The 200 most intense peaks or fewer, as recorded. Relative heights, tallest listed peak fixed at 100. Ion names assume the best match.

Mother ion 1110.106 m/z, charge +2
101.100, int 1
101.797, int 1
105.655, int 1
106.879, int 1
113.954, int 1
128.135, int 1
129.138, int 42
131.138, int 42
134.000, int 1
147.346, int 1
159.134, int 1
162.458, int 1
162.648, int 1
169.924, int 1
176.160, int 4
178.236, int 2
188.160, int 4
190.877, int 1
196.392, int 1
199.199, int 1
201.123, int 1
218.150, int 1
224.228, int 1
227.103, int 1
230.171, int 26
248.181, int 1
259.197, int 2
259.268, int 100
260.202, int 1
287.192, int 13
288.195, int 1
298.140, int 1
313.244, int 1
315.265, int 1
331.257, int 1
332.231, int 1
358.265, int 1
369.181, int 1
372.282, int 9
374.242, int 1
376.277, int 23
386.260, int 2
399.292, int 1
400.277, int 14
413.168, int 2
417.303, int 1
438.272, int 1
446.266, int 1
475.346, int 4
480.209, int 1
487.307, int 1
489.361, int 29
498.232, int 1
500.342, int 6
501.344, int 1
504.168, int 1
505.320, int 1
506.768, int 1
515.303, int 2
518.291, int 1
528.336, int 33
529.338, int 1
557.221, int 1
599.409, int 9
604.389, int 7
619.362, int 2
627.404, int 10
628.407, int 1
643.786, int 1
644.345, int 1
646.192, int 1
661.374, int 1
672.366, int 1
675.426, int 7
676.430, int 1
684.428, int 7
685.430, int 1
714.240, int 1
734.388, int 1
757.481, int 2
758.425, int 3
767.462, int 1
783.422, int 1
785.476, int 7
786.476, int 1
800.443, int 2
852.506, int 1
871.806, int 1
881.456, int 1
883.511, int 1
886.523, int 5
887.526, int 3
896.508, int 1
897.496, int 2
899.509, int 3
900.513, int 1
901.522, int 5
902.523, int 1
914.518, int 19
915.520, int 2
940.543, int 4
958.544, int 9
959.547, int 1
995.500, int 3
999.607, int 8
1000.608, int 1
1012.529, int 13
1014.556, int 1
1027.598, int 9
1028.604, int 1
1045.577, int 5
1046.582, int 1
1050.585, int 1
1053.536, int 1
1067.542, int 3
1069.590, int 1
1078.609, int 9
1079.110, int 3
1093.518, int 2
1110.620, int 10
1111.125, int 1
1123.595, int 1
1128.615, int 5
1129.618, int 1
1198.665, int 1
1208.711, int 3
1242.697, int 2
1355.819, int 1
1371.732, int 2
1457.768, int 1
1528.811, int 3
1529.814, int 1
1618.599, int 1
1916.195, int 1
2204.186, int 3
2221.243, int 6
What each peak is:
m/z 376.277: y1+ +K[+229.1629]
m/z 489.361: y2+ +I
m/z 604.389: y3+ +D
m/z 675.426: y4+ +A
m/z 901.522: y6+ +PE
m/z 958.544: y7+ +G
m/z 1045.577: y8+ +S
m/z 287.192: b1+ +[+229.1629]-G
m/z 400.277: b2+ +I
m/z 528.336: b3+ +Q
m/z 627.404: b4+ +V
m/z 684.428: b5+ +G
m/z 785.476: b6+ +T
m/z 914.518: b7+ +E
m/z 1027.598: b8+ +I
m/z 358.265: y1-H2O+
m/z 883.511: y6-H2O+
m/z 1128.615: y9-CH4SO+
m/z 644.345: y10-H2O++
m/z 1528.811: y13-CH4SO+
m/z 767.462: b6-H2O+
m/z 896.508: b7-H2O+
m/z 897.496: b7-NH3+
m/z 259.197: a1+
m/z 372.282: a2+
m/z 500.342: a3+
m/z 599.409: a4+
m/z 757.481: a6+
m/z 886.523: a7+
m/z 999.607: a8+
m/z 227.103: internal-PE
m/z 298.140: internal-PEA
m/z 413.168: internal-PEAD
m/z 230.171: tag ion
m/z 128.135: reporter ion
m/z 129.138: reporter ion
m/z 131.138: reporter ion
m/z 260.202: a1+ isotope
m/z 288.195: b1+ isotope
m/z 501.344: a3+ isotope
m/z 529.338: b3+ isotope
m/z 628.407: b4+ isotope
m/z 676.430: y4+ isotope
m/z 685.430: b5+ isotope
m/z 786.476: b6+ isotope
m/z 887.526: a7+ isotope
m/z 902.523: y6+ isotope
m/z 915.520: b7+ isotope
m/z 959.547: y7+ isotope
m/z 1000.608: a8+ isotope
m/z 1028.604: b8+ isotope
m/z 1046.582: y8+ isotope
m/z 1129.618: y9-CH4SO+ isotope
m/z 1529.814: y13-CH4SO+ isotope
Rank 1: [+229.1629]-GIQVGTEIM[+15.9949]SGPEADIK[+229.1629]
Match confidence: 99%
Not ruled out: -
Explained intensity: 62%
From protein: Large ribosomal subunit protein uL2 (rplB, P42919)
Protein's organism: Bacillus subtilis
Precursor neutral mass: 2218.197 Da
Order taken from the database: P12-E13
Apparently also in the isolation window: [+229.1629]-GVEERPDGVTVTFEVK[+229.1629] (2+), giving b2+ 386.260, y2+ 475.346, b3+ 515.303, y5+ 852.506, b7+ 1012.529, y9+ 1208.711

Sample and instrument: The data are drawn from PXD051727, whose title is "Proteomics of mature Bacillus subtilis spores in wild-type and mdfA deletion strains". Sample species: Bacillus subtilis PY79. Sample details: strain: PY79; material: mature spores; extract: high pH reversed-phase peptide fraction; fraction: 3. The digest was prepared with trypsin. Mass spectrometer: Orbitrap Fusion.